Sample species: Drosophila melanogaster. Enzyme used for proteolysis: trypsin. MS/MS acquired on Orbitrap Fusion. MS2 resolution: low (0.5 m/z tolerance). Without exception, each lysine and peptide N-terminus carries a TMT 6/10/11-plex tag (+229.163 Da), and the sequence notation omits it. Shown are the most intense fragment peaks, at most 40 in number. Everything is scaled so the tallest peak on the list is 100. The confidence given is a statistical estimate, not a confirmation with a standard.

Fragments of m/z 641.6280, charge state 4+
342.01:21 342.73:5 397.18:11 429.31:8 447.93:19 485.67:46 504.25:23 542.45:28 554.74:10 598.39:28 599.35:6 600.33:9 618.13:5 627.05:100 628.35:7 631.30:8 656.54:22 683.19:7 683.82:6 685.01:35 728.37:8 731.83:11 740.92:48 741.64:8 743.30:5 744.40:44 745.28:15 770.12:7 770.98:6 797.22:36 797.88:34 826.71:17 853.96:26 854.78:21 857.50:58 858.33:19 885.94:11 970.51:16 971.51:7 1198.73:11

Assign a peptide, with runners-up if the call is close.
AASGDLIIIDLGSTLTNFKR (confident, 99%)

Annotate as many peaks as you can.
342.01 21 ?
342.73 5 ?
397.18 11 y4²⁺
429.31 8 b7²⁺
447.93 19 y5²⁺
485.67 46 ?
504.25 23 y6²⁺
542.45 28 b9²⁺
554.74 10 y7²⁺
598.39 28 y8²⁺
599.35 6 ?
600.33 9 b10²⁺
618.13 5 ?
627.05 100 y9²⁺
628.35 7 ?
631.30 8 b5
656.54 22 b11²⁺
683.19 7 ?
683.82 6 ?
685.01 35 b12²⁺
728.37 8 b13²⁺
731.83 11 y18³⁺ or y11-H2O²⁺
740.92 48 y11²⁺
741.64 8 ?
743.30 5 ?
744.40 44 b6
745.28 15 b6+i
770.12 7 b14-H2O²⁺
770.98 6 ?
797.22 36 y12²⁺
797.88 34 ?
826.71 17 b15-H2O²⁺
853.96 26 y13²⁺
854.78 21 ?
857.50 58 b7
858.33 19 b7+i
885.94 11 b16²⁺
970.51 16 b8
971.51 7 b8+i
1198.73 11 b10

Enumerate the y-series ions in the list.
y4, y5, y6, y7, y8, y9, y11, y12 and y13.